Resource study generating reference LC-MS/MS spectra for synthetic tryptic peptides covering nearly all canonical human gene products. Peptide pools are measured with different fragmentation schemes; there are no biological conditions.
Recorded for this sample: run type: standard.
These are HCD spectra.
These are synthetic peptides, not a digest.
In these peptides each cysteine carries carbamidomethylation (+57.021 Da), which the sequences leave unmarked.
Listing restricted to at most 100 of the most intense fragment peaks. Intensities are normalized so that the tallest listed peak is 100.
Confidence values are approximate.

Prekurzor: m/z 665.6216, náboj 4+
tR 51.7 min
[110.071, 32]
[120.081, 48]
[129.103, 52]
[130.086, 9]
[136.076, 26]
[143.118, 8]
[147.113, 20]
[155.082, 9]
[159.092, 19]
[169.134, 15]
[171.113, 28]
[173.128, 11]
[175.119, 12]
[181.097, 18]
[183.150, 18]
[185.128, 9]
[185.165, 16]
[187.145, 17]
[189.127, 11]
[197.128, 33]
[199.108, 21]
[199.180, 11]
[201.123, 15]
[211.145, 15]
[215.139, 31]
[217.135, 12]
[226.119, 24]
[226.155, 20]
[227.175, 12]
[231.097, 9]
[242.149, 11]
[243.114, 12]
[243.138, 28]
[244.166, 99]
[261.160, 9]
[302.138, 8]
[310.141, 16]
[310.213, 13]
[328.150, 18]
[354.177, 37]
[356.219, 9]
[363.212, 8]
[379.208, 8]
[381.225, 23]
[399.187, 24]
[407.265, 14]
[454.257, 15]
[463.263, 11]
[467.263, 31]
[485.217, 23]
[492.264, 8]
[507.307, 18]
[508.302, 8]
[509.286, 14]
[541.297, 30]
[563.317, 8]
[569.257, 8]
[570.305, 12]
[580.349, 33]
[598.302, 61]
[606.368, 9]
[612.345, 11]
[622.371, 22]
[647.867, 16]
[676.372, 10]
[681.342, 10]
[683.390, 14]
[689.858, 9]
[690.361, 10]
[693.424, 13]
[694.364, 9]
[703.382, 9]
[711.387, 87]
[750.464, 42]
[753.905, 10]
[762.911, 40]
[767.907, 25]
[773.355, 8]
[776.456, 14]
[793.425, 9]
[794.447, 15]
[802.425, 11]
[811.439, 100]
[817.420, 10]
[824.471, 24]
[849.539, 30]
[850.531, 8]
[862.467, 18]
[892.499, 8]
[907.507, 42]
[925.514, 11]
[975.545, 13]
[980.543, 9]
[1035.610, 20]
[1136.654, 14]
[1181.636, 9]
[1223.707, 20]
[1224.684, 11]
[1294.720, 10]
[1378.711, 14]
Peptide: MPQQLLITLPTEASTWVKLQHPK (prob. 99%)
PTMs: none | Calculated monoisotopic mass: 2658.4567 Da | Intensity explained: 71% | Bond coverage: 18 of 22 | Precursor neutral mass: 2658.457 Da | Order not shown by the fragments: M1-Q4, T11-E12
Fragment matches: 110.071 [immonium H], 129.103 [y1-H2O], 130.086 [y1-NH3], 147.113 [y1], 159.092 [immonium W], 171.113 [int(PT-CO)], 181.097 [int(PT-H2O)], 183.150 [int(LP-CO)], 187.145 [int(IT-CO)], 197.128 [int(IT-H2O)], 199.108 [int(PT)], 199.180 [int(LL-CO)], 211.145 [int(LP)], 215.139 [int(IT)], 226.119 [int(PQ)], 226.155 [y2-H2O], 227.175 [int(LL)], 231.097 [int(TE)], 242.149 [int(QL)], 244.166 [y2], 310.141 [int(PTE-H2O)], 328.150 [int(PTE)], 354.177 [int(PQQ)], 363.212 [y3-H2O], 379.208 [int(LQH)], 381.225 [y3], 399.187 [int(PTEA)], 467.263 [int(PQQL)], 485.217 [b4], 492.264 [y4-NH3], 507.307 [int(KLQH)], 509.286 [y4], 541.297 [y14 3+], 570.305 [a5], 580.349 [int(PQQLL)], 598.302 [b5], 612.345 [y10 2+], 622.371 [y5], 647.867 [y11 2+], 683.390 [a6], 694.364 [b6-NH3], 703.382 [y12-H2O 2+], 711.387 [b6], 750.464 [y6], 753.905 [y13-H2O 2+], 762.911 [y13 2+], 802.425 [y14-H2O 2+], 811.439 [y14 2+], 824.471 [b7], 849.539 [y7], 907.507 [b8-H2O], 925.514 [b8], 1035.610 [y8], 1136.654 [y9], 1223.707 [y10], 1294.720 [y11]